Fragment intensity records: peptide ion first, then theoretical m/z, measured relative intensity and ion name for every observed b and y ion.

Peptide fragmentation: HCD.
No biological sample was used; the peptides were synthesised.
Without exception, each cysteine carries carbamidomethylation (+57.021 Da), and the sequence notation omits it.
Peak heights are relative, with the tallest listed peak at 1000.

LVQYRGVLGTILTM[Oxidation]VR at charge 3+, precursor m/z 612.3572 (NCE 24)
-----
175.119 [40] y(1)
213.160 [270] b(2)
274.187 [70] y(2)
318.181 [110] y(5)++
341.218 [50] b(3)
374.723 [80] y(6)++
408.740 [70] b(7)++
421.223 [110] y(3)
425.247 [20] y(7)++
453.758 [10] y(8)++
465.282 [60] b(8)++
493.793 [50] b(9)++
510.300 [30] y(9)++
522.270 [630] y(4)
544.317 [190] b(10)++
600.859 [100] b(11)++
635.354 [1000] y(5)
657.401 [50] b(12)++
660.383 [20] b(5)
707.924 [30] b(13)++
717.404 [50] b(6)
747.927 [150] y(13)++
748.439 [350] y(6)
781.442 [20] b(14)++
811.956 [740] y(14)++
816.473 [210] b(7)
849.486 [70] y(7)
861.490 [80] y(15)++
906.508 [190] y(8)
929.557 [120] b(8)
986.578 [80] b(9)
1019.592 [30] y(9)
1087.626 [220] b(10)
1200.710 [90] b(11)
-----

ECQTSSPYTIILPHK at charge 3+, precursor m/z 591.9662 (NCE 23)
-----
147.113 [54] y(1)
290.081 [297] b(2)
360.742 [81] y(6)++
381.224 [378] y(3)
411.266 [135] y(7)++
494.309 [297] y(4)
519.187 [54] b(4)
541.324 [757] y(9)++
584.840 [648] y(10)++
607.393 [514] y(5)
628.356 [919] y(11)++
678.880 [1000] y(12)++
693.251 [81] b(6)
720.477 [270] y(6)
742.909 [595] y(13)++
821.524 [324] y(7)
953.367 [54] b(8)
984.588 [54] y(8)
1081.641 [135] y(9)
-----

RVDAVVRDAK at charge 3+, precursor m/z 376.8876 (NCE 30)
-----
147.113 [130] y(1)
218.150 [300] y(2)
256.177 [30] b(2)
371.204 [320] b(3)
398.743 [120] b(7)++
442.241 [270] b(4)
456.257 [1000] b(8)++
491.775 [100] b(9)++
541.309 [150] b(5)
588.346 [120] y(5)
687.415 [30] y(6)
-----